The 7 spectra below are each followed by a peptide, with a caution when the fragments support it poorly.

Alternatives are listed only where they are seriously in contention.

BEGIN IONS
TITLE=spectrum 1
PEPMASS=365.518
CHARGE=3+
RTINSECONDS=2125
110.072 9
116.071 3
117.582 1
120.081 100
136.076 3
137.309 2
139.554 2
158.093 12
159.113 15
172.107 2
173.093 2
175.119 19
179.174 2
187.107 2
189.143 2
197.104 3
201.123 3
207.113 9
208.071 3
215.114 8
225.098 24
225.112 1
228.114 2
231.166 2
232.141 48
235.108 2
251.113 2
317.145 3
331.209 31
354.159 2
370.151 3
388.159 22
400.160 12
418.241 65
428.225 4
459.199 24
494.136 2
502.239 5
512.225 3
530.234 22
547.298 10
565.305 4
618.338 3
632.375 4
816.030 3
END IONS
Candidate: SHYAAFSVGR (prob. 99%)
Fragment assignments: 175.119 y1 +R, 232.141 y2 +G, 331.209 y3 +V, 418.241 y4 +S, 565.305 y5 +F, 225.098 b2 +SH, 388.159 b3 +Y, 459.199 b4 +A, 530.234 b5 +A, 158.093 y1-NH3, 215.114 y2-NH3, 547.298 y5-H2O, 618.338 y6-H2O, 370.151 b3-H2O, 512.225 b5-H2O, 197.104 a2, 502.239 a5, 159.113 internal SV-CO, 187.107 internal SV, 207.113 internal YA-CO, 235.108 internal YA, 110.072 imm(H), 120.081 imm(F), 136.076 imm(Y)

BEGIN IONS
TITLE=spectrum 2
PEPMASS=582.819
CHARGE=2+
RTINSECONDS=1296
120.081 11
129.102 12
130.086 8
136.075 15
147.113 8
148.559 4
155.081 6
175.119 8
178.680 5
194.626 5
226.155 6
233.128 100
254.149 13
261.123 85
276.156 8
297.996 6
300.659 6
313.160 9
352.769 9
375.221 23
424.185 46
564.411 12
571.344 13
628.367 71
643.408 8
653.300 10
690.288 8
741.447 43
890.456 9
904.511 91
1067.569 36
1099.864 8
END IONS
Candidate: PYYLGPVVEK (prob. 99%)
Fragment assignments: 147.113 y1 +K, 276.156 y2 +E, 375.221 y3 +V, 571.344 y5 +PV, 628.367 y6 +G, 741.447 y7 +L, 904.511 y8 +Y, 1067.569 y9 +Y, 261.123 b2 +PY, 424.185 b3 +Y, 129.102 y1-H2O, 130.086 y1-NH3, 233.128 a2, 155.081 internal GP, 254.149 internal GPV, 136.075 imm(Y)

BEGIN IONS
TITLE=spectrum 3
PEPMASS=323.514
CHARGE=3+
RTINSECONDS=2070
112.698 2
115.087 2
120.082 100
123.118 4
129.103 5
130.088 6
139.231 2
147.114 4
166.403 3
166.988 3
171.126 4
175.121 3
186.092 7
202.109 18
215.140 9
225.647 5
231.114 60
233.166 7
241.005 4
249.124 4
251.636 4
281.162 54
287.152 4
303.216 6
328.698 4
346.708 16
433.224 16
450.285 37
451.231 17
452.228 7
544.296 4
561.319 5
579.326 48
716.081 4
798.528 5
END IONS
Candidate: EFLEFRK (prob. 99%)
Fragment assignments: 147.114 y1 +K, 303.216 y2 +R, 450.285 y3 +F, 225.647 y3++, 579.326 y4 +E, 346.708 y5++ +L, 129.103 y1-H2O, 130.088 y1-NH3, 561.319 y4-H2O, 281.162 y4-H2O++, 249.124 a2, 433.224 internal EFR, 120.082 imm(F)

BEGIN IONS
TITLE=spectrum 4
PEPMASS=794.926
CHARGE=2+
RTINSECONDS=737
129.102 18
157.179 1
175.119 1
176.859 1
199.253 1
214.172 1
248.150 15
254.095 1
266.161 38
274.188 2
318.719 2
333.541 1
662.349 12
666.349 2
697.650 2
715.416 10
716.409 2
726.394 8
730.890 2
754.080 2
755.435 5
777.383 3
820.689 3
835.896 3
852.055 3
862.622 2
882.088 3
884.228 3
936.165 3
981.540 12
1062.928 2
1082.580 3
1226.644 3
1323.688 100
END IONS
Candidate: HKPGSTPEPIAAEVR (prob. 99%)
Fragment assignments: 175.119 y1 +R, 274.188 y2 +V, 755.435 y7, 981.540 y9 +PE, 1082.580 y10 +T, 1226.644 y12 +GS, 1323.688 y13 +P, 662.349 y13++, 726.394 y14++ +K, 266.161 b2 +HK, 248.150 b2-H2O

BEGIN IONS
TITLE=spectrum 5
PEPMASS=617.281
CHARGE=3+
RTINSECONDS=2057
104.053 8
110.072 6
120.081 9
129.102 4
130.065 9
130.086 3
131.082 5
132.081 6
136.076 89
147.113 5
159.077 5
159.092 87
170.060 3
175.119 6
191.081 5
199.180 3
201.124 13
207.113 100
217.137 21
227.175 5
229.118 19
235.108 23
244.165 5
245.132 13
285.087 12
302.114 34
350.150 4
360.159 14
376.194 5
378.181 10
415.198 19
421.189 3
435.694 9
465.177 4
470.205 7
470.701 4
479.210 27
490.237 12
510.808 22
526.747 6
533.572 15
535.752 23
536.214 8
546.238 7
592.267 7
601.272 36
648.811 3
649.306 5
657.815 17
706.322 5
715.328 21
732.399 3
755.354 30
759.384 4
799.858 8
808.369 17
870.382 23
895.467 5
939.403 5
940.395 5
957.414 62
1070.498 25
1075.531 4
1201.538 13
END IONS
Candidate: AYWDIMISN[+0.9840]HQNSNR (prob. 99%)
Fragment assignments: 175.119 y1 +R, 376.194 y3 +SN, 490.237 y4 +N, 755.354 y6 +HQ, 378.181 y6++, 870.382 y7 +N[+0.9840], 435.694 y7++, 957.414 y8 +S, 479.210 y8++, 1070.498 y9 +I, 535.752 y9++, 1201.538 y10 +M, 601.272 y10++, 657.815 y11++ +I, 715.328 y12++ +D, 808.369 y13++ +W, 235.108 b2 +AY, 421.189 b3 +W, 536.214 b4 +D, 939.403 y8-H2O, 940.395 y8-NH3, 470.205 y8-H2O++, 470.701 y8-NH3++, 526.747 y9-H2O++, 592.267 y10-H2O++, 648.811 y11-H2O++, 706.322 y12-H2O++, 799.858 y13-NH3++, 207.113 a2, 201.124 internal IS, 217.137 internal IM-CO, 229.118 internal DI, 245.132 internal IM, 302.114 internal WD, 350.150 internal YW, 360.159 internal DIM, 415.198 internal WDI, 465.177 internal YWD, 546.238 internal WDIM, 104.053 imm(M), 110.072 imm(H), 136.076 imm(Y), 159.092 imm(W)

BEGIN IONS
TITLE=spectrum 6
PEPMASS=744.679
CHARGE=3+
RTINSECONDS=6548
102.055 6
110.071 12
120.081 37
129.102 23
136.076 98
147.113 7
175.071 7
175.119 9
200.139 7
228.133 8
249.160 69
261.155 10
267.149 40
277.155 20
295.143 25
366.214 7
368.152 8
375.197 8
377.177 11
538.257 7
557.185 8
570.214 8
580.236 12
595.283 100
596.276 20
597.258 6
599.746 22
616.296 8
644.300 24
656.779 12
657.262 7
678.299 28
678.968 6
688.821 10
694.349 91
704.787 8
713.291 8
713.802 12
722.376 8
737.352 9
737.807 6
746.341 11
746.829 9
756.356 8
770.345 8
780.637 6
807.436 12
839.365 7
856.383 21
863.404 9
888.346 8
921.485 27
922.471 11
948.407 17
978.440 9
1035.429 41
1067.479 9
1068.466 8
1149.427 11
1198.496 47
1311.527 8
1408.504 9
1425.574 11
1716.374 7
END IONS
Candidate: YLTEHPDPN[+0.9840]NENIVGYNNK (prob. 50%); alternatively YLTEHPDPNN[+0.9840]ENIVGYNNK (prob. 40%); alternatively YLTEHPDPNNEN[+0.9840]IVGYNNK (prob. 5%)
Localization is not certain.
Fragment assignments for the leading candidate: 147.113 y1 +K, 261.155 y2 +N, 375.197 y3 +N, 538.257 y4 +Y, 595.283 y5 +G, 694.349 y6 +V, 807.436 y7 +I, 921.485 y8 +N, 688.821 y12++, 746.341 y13++ +D, 863.404 y15++ +HP, 978.440 y17++ +TE, 277.155 b2 +YL, 644.300 b5 +TEH, 856.383 b7 +PD, 1068.466 b9 +PN[+0.9840], 1311.527 b11 +NE, 1425.574 b12 +N, 713.291 b12++, 129.102 y1-H2O, 704.787 b12-NH3++, 839.365 b15-NH3++, 249.160 a2, 200.139 internal NI-CO, 228.133 internal NI, 570.214 internal PN[+0.9840]NEN, 102.055 imm(E), 110.071 imm(H), 136.076 imm(Y)

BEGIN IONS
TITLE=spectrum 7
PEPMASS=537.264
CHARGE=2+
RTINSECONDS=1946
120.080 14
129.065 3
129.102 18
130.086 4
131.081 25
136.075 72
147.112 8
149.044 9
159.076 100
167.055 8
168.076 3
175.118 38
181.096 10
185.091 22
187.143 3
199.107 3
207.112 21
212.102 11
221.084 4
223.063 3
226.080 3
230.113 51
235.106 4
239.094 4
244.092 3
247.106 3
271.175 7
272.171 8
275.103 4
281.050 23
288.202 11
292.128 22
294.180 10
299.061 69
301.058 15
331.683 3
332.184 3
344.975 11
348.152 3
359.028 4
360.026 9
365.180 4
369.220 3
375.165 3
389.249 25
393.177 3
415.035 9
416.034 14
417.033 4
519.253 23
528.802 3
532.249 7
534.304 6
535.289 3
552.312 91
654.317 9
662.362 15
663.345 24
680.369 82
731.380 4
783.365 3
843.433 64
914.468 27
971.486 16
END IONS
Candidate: TGAYQYTIR as its M+1 isotope (prob. 90%)
Fragment assignments: 175.118 y1 +R, 288.202 y2 +I, 389.249 y3 +T, 552.312 y4 +Y, 680.369 y5 +Q, 843.433 y6 +Y, 914.468 y7 +A, 971.486 y8 +G, 159.076 b2 +TG, 230.113 b3 +A, 393.177 b4 +Y, 271.175 y2-NH3, 534.304 y4-H2O, 535.289 y4-NH3, 662.362 y5-H2O, 663.345 y5-NH3, 331.683 y5-H2O++, 212.102 b3-H2O, 375.165 b4-H2O, 131.081 a2, 365.180 a4, 129.065 internal GA, 207.112 internal AY-CO, 235.106 internal AY, 292.128 internal YQ, 136.075 imm(Y), 332.184 y5-H2O++ isotope

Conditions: Sample origin: Homo sapiens. Proteolytic enzyme: trypsin. Fragmented using HCD.